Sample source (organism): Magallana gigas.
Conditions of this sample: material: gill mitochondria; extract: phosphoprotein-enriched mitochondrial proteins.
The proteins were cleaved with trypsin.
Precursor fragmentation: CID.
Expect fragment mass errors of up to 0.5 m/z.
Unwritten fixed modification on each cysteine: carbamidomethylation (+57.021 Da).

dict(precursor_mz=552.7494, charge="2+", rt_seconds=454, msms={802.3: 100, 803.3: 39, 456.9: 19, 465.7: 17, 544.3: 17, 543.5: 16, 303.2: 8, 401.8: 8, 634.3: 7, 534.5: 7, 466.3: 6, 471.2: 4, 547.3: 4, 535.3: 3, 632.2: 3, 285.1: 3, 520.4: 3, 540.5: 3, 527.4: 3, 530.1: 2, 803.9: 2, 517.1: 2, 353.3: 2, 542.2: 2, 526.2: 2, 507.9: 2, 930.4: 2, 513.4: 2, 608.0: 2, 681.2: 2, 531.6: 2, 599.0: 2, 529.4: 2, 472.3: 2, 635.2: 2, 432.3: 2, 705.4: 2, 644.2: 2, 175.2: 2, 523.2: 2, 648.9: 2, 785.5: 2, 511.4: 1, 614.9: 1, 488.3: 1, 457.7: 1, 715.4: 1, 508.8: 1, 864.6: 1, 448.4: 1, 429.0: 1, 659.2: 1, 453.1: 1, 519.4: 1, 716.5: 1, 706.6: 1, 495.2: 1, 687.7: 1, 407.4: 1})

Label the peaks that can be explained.
547.3	y4
634.3	y5
353.3	y6(2+)
401.8	y7(2+)
465.7	y8(2+)
471.2	b5
456.9	y8-H2O(2+)
303.2	y2 or b3
802.3	y7 or b8
543.5	p-H2O(2+)
472.3	b5+i
635.2	y5+i

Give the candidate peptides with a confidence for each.
SSQPASDEQR - 99%

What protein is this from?
Uncharacterized protein (CGI_10018996, K1RWS4), residues 393 to 402.

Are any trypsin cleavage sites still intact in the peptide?
Zero.

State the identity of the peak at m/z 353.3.
The peak at m/z 353.3 is assigned to y6(2+), which represents the last 6 residues (ASDEQR), charge 2+.